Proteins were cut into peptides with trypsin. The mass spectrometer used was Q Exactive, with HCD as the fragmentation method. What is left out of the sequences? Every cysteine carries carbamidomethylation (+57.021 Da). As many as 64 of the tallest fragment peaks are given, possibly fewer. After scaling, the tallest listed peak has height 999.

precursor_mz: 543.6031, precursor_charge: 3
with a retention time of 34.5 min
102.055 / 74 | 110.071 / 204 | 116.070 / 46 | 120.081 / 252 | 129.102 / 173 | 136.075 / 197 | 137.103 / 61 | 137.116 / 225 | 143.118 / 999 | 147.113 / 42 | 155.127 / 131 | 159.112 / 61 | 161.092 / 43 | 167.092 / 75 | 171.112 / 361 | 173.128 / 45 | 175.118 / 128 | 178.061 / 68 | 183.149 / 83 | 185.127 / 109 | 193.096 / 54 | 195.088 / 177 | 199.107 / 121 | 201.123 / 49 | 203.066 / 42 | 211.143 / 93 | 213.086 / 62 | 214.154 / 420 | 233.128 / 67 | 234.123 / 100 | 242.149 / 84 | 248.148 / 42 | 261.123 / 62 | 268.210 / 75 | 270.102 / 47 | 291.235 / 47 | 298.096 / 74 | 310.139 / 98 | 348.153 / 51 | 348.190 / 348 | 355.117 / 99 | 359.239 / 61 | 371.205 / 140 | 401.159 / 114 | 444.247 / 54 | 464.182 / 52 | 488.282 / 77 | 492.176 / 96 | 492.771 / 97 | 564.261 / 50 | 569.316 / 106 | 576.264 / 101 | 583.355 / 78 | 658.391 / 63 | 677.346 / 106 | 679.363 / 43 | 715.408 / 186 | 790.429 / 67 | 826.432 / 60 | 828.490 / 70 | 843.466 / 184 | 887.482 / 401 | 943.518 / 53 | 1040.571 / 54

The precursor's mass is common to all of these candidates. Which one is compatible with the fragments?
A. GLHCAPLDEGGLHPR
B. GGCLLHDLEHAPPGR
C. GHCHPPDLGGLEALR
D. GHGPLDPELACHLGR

Chosen: C (GHCHPPDLGGLEALR).

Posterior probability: 0.99
Peaks accounted for:
- y1, 175.118
- y3, 359.239
- y4, 488.282
- y6, 658.391
- y7, 715.408
- y8, 828.490
- y9, 943.518
- y10, 1040.571
- y11^2, 569.316
- b2, 195.088
- b3, 355.117
- b3^2, 178.061
- b4, 492.176
- b7^2, 401.159
- y5-18, 583.355
- a2, 167.092
- a4, 464.182
- PPD internal, 310.139
- Imm-E, 102.055
- Imm-H, 110.071